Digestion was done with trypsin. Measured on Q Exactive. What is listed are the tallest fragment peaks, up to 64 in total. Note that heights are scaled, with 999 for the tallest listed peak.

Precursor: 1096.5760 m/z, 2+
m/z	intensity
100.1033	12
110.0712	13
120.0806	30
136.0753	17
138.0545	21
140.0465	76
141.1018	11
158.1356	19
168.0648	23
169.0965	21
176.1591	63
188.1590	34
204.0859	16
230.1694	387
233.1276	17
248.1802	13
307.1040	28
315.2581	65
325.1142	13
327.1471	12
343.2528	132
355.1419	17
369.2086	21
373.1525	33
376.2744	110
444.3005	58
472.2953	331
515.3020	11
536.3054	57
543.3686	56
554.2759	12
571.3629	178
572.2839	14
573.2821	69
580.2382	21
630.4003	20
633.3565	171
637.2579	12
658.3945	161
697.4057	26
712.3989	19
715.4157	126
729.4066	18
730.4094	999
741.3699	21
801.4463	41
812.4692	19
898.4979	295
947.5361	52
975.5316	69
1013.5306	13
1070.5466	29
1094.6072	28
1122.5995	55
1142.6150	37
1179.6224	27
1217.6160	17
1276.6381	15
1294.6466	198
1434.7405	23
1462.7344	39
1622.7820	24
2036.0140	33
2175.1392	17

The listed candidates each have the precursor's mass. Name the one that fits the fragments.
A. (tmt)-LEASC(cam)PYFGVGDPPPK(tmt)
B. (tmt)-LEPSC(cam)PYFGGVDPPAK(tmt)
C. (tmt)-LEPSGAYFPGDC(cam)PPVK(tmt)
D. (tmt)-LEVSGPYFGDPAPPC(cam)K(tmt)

Option: D; peptide: (tmt)-LEVSGPYFGDPAPPC(cam)K(tmt). Series b and y, matched ions: 4 for A, 3 for B, 3 for C and 20 for D.

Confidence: 0.99
Marked peaks: imm F 120.0806, imm Y 136.0753, internal PA-CO 141.1018, internal PA 169.0965, whole tag 230.1694, a1 315.2581, b1 343.2528, internal PPC(cam) 355.1419, y1 376.2744, a2 444.3005, b2 472.2953, y2 536.3054, a3 543.3686, b3 571.3629, internal PYFGD 580.2382, a4 630.4003, y3 633.3565, b4 658.3945, b5-H2O 697.4057, y4-H2O 712.3989, b5 715.4157, y4 730.4094, y5 801.4463, b6 812.4692, y6 898.4979, a7 947.5361, b7 975.5316, y7 1013.5306, y8 1070.5466, a8 1094.6072, b8 1122.5995, b9 1179.6224, y9 1217.6160, b10-H2O 1276.6381, b10 1294.6466, a12 1434.7405, b12 1462.7344